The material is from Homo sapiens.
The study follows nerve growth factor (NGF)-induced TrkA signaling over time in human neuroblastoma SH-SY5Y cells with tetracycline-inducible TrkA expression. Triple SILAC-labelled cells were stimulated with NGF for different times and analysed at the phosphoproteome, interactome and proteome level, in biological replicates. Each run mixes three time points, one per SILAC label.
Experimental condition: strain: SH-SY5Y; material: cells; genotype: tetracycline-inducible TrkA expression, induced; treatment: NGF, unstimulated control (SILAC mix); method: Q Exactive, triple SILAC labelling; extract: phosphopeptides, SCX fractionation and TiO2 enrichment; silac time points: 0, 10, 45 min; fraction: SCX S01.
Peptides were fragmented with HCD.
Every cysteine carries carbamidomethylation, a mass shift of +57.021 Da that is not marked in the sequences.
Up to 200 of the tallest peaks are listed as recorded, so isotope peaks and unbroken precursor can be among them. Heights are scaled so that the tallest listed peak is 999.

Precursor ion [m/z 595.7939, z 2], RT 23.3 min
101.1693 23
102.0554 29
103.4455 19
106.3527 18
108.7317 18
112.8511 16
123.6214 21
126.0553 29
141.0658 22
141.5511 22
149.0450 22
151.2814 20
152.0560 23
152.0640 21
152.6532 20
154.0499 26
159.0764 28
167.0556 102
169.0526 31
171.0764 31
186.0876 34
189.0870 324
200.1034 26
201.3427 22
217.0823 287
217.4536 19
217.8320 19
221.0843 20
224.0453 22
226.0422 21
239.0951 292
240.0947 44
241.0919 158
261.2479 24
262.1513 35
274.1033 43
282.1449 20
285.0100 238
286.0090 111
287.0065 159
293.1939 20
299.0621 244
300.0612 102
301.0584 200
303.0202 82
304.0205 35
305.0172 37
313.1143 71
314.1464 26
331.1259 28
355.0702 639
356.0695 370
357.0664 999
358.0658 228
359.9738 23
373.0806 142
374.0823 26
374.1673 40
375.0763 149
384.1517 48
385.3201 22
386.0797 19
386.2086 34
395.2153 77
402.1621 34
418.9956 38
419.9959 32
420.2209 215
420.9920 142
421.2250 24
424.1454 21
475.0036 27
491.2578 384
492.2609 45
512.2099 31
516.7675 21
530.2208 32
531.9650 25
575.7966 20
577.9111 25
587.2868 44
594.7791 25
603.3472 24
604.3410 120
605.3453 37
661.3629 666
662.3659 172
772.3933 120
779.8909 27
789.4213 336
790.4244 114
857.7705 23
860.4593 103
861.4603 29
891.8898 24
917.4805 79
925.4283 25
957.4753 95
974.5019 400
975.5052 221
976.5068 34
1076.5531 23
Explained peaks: 262.1513 y2; 420.2209 y4; 491.2578 y5; 604.3410 y6; 661.3629 y7; 789.4213 y8; 395.2153 y8^2; 860.4593 y9; 917.4805 y10; 974.5019 y11; 217.0823 b2; 274.1033 b3; 331.1259 b4; 402.1621 b5; 530.2208 b6; 772.3933 y8-17; 386.2086 y8-18^2; 957.4753 y11-17; 313.1143 b4-18; 384.1517 b5-18; 512.2099 b6-18; 189.0870 a2; 374.1673 a5; 141.0658 int AS-18; 159.0764 int AS; 186.0876 int QG; 200.1034 int AQ; 314.1464 int GGAQ; 102.0554 imm E; 421.2250 y4 13C; 492.2609 y5 13C; 605.3453 y6 13C; 662.3659 y7 13C; 790.4244 y8 13C; 861.4603 y9 13C; 975.5052 y11 13C; 976.5068 y11 13C2
Shortlist: {"SEGGAQGLASASR": "high, 99%"}
Intensity explained: 45%
Observed mass: 1189.573 Da
Order not shown by the fragments: S1-E2, S10-A11, S12-R13